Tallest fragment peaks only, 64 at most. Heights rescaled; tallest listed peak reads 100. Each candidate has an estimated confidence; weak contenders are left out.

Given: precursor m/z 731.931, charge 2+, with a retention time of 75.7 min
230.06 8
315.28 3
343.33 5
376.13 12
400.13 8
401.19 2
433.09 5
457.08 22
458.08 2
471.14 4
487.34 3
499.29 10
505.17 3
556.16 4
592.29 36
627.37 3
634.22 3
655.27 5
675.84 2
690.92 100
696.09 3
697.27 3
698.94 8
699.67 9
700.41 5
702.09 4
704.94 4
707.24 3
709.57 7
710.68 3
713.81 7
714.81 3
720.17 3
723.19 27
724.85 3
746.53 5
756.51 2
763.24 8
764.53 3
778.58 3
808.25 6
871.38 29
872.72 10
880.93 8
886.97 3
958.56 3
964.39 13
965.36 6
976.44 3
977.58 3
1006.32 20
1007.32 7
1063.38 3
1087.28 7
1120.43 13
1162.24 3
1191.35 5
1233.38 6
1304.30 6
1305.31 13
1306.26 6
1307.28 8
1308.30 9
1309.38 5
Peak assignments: y1 +K(tmt) at 376.13, y2 +E at 505.17, y3 +S at 592.29, y4 +D at 707.24, y5 +T at 808.25, y7 +GV at 964.39, y8 +V at 1063.38, y9 +G at 1120.43, b2 +(tmt)-LG at 400.13, b3 +V at 499.29, b4 +G at 556.16, b5 +V at 655.27, b7 +TD at 871.38, b8 +S at 958.56, a3 at 471.14, b2 isotope at 401.19, y7 isotope at 965.36
Sequence: (tmt)-LGVGVTDSEK(tmt)
How sure: very high, 99%
Modified residues: a TMT 6/10/11-plex tag on the N-terminus and a TMT 6/10/11-plex tag on K10
Molecular formula: C58[13C]8H113N13[15N]2O21
Backbone bonds with an ion: 9 of 9
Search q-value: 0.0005
Protein: Kinesin-like protein KIFC2 (Kifc2, O08672)
Position in protein: 225-234
Residues the ladder does not order: none

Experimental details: Species in the dataset: Homo sapiens and Mus musculus. The study asks how loss or mutation of the proteasome shuttle UBQLN2, linked to familial ALS/FTD, changes the proteome of mouse neural tissue. This dataset is one TMT10-plex of hippocampus from Ubqln2 knockout and wild-type littermate male mice. It was split into 12 high-pH reversed-phase fractions, each analysed by SPS-MS3. Protease: trypsin. The technique used to fragment the peptides was CID. Fragments were measured at unit resolution, so match them within 0.5 m/z.